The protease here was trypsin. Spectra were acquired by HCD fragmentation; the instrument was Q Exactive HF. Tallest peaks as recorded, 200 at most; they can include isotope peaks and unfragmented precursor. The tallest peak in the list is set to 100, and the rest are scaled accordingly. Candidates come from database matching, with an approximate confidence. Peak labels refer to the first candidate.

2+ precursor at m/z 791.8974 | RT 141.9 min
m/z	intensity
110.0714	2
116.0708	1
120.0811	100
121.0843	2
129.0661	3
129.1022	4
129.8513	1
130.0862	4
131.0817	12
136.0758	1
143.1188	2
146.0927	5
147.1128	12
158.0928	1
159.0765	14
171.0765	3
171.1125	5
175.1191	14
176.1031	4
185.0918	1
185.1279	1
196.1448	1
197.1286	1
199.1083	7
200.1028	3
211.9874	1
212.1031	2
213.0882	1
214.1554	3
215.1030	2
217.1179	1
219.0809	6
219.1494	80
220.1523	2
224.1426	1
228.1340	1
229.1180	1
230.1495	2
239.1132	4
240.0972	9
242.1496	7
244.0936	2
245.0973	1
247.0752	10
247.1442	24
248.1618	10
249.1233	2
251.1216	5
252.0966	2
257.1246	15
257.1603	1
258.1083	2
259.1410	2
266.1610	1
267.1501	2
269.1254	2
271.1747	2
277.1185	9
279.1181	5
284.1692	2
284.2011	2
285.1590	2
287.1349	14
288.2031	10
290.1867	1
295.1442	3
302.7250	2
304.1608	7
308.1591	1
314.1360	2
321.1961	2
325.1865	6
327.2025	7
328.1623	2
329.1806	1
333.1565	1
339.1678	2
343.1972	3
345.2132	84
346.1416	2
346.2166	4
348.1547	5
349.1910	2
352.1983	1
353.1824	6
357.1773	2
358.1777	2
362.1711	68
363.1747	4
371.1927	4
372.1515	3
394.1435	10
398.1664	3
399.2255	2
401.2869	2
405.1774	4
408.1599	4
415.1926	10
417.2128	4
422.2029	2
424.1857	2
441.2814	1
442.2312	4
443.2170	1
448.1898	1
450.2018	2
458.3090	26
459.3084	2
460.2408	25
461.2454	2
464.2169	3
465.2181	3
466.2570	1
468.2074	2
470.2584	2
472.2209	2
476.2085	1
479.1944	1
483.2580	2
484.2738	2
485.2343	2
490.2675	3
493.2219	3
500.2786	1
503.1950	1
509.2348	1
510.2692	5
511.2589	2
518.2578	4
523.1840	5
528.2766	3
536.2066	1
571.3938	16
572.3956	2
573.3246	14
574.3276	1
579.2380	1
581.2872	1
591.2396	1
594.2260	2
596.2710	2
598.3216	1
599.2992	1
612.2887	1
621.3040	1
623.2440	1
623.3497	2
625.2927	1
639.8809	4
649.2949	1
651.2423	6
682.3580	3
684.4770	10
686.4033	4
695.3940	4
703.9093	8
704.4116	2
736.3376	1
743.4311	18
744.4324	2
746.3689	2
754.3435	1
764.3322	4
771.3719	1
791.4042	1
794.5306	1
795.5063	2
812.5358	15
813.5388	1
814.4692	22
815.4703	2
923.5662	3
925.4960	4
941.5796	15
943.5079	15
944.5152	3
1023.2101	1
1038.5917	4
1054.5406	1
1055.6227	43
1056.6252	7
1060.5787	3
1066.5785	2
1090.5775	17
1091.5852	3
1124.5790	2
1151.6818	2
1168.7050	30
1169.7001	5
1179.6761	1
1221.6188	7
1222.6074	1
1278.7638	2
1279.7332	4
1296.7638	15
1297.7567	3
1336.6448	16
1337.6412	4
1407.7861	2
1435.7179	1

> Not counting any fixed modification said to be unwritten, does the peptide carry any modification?
No, none to report.

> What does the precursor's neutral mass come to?
Using (m/z − 1.00728) × 2, the mass is 1581.780 Da.

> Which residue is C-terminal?
K, that is, lysine.

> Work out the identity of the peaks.
immonium F = 120.0811, immonium F isotope = 121.0843, int. AG = 129.0661, y1-H2O = 129.1022, y1-NH3 = 130.0862, int. GI-CO = 143.1188, y1 = 147.1128, int. GI = 171.1125, int. DP-CO = 185.0918, int. PT = 199.1083, int. DP = 213.0882, int. VD = 215.1030, int. DM-CO = 219.0809, a2 = 219.1494, a2 isotope = 220.1523, int. ID = 229.1180, y2-H2O = 230.1495, int. EAG-H2O = 240.0972, int. AGI = 242.1496, int. DM = 247.0752, b2 = 247.1442, y2 = 248.1618, int. FE-CO = 249.1233, int. MF-CO = 251.1216, int. EAG = 258.1083, int. FE = 277.1185, int. MF = 279.1181, int. DPT = 314.1360, y3-H2O = 327.2025, y3 = 345.2132, int. VDM = 346.1416, y3 isotope = 346.2166, int. FEA = 348.1547, b3 = 362.1711, b3 isotope = 363.1747, int. EAGI = 371.1927, int. DMF = 394.1435, y8-NH3++ = 399.2255, int. FEAG = 405.1774, int. MFE = 408.1599, y4-H2O = 442.2312, y4-NH3 = 443.2170, y4 = 460.2408, y4 isotope = 461.2454, int. MFEA = 479.1944, int. DMFE = 523.1840, y5 = 573.3246, y5 isotope = 574.3276, y6 = 686.4033, y7 = 743.4311, y7 isotope = 744.4324, y8 = 814.4692, y8 isotope = 815.4703, y9-H2O = 925.4960, y9 = 943.5079, y9 isotope = 944.5152, y10 = 1090.5775, y10 isotope = 1091.5852, y11 = 1221.6188, y12 = 1336.6448, y12 isotope = 1337.6412, y13 = 1435.7179

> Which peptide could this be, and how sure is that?
FVDMFEAGIIDPTK (secure, 99%)

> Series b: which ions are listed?
b2 and b3.